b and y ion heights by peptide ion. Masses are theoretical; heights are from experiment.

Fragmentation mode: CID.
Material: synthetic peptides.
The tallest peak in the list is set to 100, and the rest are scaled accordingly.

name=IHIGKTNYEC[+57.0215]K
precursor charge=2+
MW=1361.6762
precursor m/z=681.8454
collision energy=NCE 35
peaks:
    251.150: 63 b2
    275.179: 1 b5^2
    307.143: 23 y2
    364.234: 42 b3
    421.256: 6 b4
    436.186: 4 y3
    471.721: 3 y7^2
    549.351: 10 b5
    556.774: 8 y9^2
    599.249: 7 y4
    608.793: 10 b10^2
    625.303: 64 y10^2
    650.398: 22 b6
    713.292: 7 y5
    764.441: 3 b7
    814.340: 26 y6
    927.505: 5 b8
    942.435: 9 y7
    999.456: 79 y8
    1056.547: 31 b9
    1112.541: 100 y9
    1216.578: 4 b10
//

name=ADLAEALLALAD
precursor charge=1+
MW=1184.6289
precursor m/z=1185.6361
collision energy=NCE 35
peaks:
    571.272: 1 b6
    684.356: 5 b7
    797.440: 23 b8
    868.477: 56 b9
    886.488: 1 y9
    981.562: 100 b10
    999.572: 2 y10
    1052.599: 85 b11
    1114.599: 12 y11
//

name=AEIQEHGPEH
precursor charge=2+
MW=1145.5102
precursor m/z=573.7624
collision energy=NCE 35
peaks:
    201.087: 11 b2
    285.119: 4 y2
    314.171: 6 b3
    354.669: 2 b6^2
    382.172: 11 y3
    417.180: 2 y7^2
    439.194: 28 y4
    473.723: 100 y8^2
    538.244: 9 y9^2
    705.295: 12 y6
    708.331: 18 b6
    765.353: 13 b7
    833.354: 15 y7
    862.405: 2 b8
    946.438: 6 y8
    991.448: 39 b9
//

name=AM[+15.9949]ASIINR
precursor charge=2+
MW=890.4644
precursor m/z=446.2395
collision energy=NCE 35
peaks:
    175.119: 8 y1
    219.080: 29 b2
    289.162: 13 y2
    290.117: 19 b3
    337.203: 1 y6^2
    377.149: 8 b4
    402.246: 41 y3
    410.721: 18 y7^2
    490.233: 7 b5
    515.330: 18 y4
    602.362: 40 y5
    603.317: 16 b6
    673.399: 100 y6
    717.360: 3 b7
//

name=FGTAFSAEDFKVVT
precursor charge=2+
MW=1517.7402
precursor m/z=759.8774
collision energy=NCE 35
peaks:
    219.134: 3 y2
    306.145: 2 b3
    318.202: 2 y3
    377.182: 4 b4
    446.297: 10 y4
    524.250: 10 b5
    593.366: 17 y5
    601.280: 7 b11^2
    607.309: 2 y11^2
    611.282: 4 b6
    650.814: 94 b12^2
    657.832: 2 y12^2
    682.320: 13 b7
    686.343: 84 y13^2
    700.348: 100 b13^2
    708.393: 10 y6
    811.362: 11 b8
    837.435: 10 y7
    908.472: 13 y8
    926.389: 14 b9
    995.504: 27 y9
    1073.457: 16 b10
    1142.573: 12 y10
    1201.552: 22 b11
    1213.610: 2 y11
    1300.621: 65 b12
    1399.689: 5 b13
//

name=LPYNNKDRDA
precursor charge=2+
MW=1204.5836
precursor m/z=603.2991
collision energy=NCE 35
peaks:
    205.082: 2 y2
    211.144: 3 b2
    361.183: 13 y3
    374.207: 4 b3
    416.699: 6 y7^2
    476.210: 7 y4
    488.250: 1 b4
    498.231: 34 y8^2
    501.262: 11 b8^2
    546.757: 100 y9^2
    558.775: 35 b9^2
    718.348: 8 y6
    730.388: 3 b6
    832.391: 14 y7
    845.415: 8 b7
    995.454: 11 y8
//

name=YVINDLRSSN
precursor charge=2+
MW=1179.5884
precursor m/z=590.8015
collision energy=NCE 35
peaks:
    220.093: 1 y2
    263.139: 39 b2
    288.659: 2 y5^2
    307.125: 6 y3
    376.223: 11 b3
    403.194: 2 y7^2
    437.743: 5 b7^2
    459.736: 35 y8^2
    463.226: 23 y4
    481.259: 5 b8^2
    490.266: 5 b4
    509.270: 5 y9^2
    524.775: 11 b9^2
    576.310: 19 y5
    605.293: 10 b5
    691.337: 18 y6
    718.377: 6 b6
    805.380: 49 y7
    874.478: 24 b7
    918.464: 100 y8
    961.510: 8 b8
    1017.532: 2 y9
    1048.542: 19 b9
//

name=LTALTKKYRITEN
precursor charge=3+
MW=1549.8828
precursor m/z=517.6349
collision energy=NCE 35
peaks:
    215.139: 9 b2
    460.284: 3 b8^2
    462.251: 5 y7^2
    476.235: 3 y4
    500.308: 8 b5
    526.298: 3 y8^2
    538.335: 3 b9^2
    576.822: 6 y9^2
    594.877: 3 b10^2
    628.403: 4 b6
    632.336: 3 y5
    633.364: 23 y10^2
    645.401: 16 b11^2
    668.883: 100 y11^2
    709.922: 57 b12^2
    719.407: 79 y12^2
    795.400: 3 y6
    923.495: 3 y7
//

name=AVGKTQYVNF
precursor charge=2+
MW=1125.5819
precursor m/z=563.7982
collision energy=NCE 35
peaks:
    171.113: 6 b2
    280.129: 42 y2
    356.229: 6 b4
    374.703: 4 b7^2
    379.198: 10 y3
    424.237: 8 b8^2
    450.235: 4 y7^2
    457.277: 6 b5
    478.745: 6 y8^2
    481.259: 44 b9^2
    528.280: 17 y9^2
    542.261: 37 y4
    585.336: 23 b6
    670.320: 37 y5
    748.399: 23 b7
    771.367: 8 y6
    847.467: 100 b8
    956.484: 54 y8
    961.510: 12 b9
//

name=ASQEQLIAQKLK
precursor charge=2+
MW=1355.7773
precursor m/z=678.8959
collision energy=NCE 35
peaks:
    260.197: 11 y2
    287.135: 2 b3
    388.292: 19 y3
    416.178: 11 b4
    471.311: 2 y8^2
    516.350: 22 y4
    535.832: 9 y9^2
    544.236: 10 b5
    549.301: 2 b10^2
    587.388: 100 y5
    599.861: 34 y10^2
    605.843: 5 b11^2
    643.377: 30 y11^2
    657.320: 27 b6
    700.472: 66 y6
    770.404: 26 b7
    813.556: 56 y7
    841.441: 14 b8
    941.614: 45 y8
    969.500: 15 b9
    1070.657: 32 y9
    1097.595: 6 b10
    1198.715: 2 y10
    1210.679: 31 b11
//

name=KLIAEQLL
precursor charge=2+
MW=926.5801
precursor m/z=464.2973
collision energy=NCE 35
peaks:
    132.102: 4 y1
    242.186: 6 b2
    245.186: 19 y2
    278.179: 5 b5^2
    342.208: 8 b6^2
    355.270: 43 b3
    373.245: 35 y3
    398.750: 47 b7^2
    426.307: 20 b4
    502.287: 10 y4
    555.350: 47 b5
    573.324: 28 y5
    683.409: 52 b6
    686.408: 6 y6
    796.493: 100 b7
//

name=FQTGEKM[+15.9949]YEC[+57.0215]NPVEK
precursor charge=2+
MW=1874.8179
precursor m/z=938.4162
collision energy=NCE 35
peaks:
    472.277: 42 y4
    563.246: 8 b5
    586.320: 17 y5
    691.341: 8 b6
    702.782: 8 b11^2
    746.350: 33 y6
    750.329: 17 y12^2
    800.842: 100 b13^2
    838.376: 17 b7
    865.363: 25 b14^2
    875.393: 25 y7
    1038.456: 33 y8
    1130.482: 25 b9
    1185.491: 33 y9
    1313.586: 25 y10
    1404.556: 42 b11
    1499.651: 8 y12
    1600.698: 25 y13
//